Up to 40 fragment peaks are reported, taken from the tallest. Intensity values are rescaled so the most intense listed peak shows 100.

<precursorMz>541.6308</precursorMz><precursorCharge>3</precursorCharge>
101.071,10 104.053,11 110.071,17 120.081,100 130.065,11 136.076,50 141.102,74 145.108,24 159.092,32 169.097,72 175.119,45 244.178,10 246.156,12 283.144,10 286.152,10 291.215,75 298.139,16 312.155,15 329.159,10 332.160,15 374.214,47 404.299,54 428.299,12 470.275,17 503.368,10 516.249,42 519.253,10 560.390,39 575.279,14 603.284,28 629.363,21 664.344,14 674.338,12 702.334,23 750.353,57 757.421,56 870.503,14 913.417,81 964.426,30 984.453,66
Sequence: [iTRAQ4plex]-ENQWFDVGVIK[iTRAQ4plex]
Confidence: 0.99
Modified residues: an iTRAQ 4-plex tag on the N-terminus and an iTRAQ 4-plex tag on K11
Chemical formula: C70[13C]6H115N17[15N]2O20
Share of listed intensity explained: 37%
Backbone bonds with an ion: 7 of 10
Source protein: Host cell factor 1 (Hcfc1, Q61191)
Residues: 1819-1829
Species: Mus musculus
Stretches of unproven order: E1-Q3, F5-D6
Ion assignments: 101.071 [imm Q], 120.081 [imm F], 145.108 [intact tag], 159.092 [imm W], 246.156 [a1], 291.215 [y1], 404.299 [y2], 503.368 [y3], 516.249 [b3], 560.390 [y4], 674.338 [a4], 702.334 [b4], 964.426 [b6]

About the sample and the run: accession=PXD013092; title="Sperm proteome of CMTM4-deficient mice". Taxon: Mus musculus. Sample details: material: sperm; itraq mix: Cmtm4 knockout and wild type. Protease used: trypsin. MS used: Q Exactive.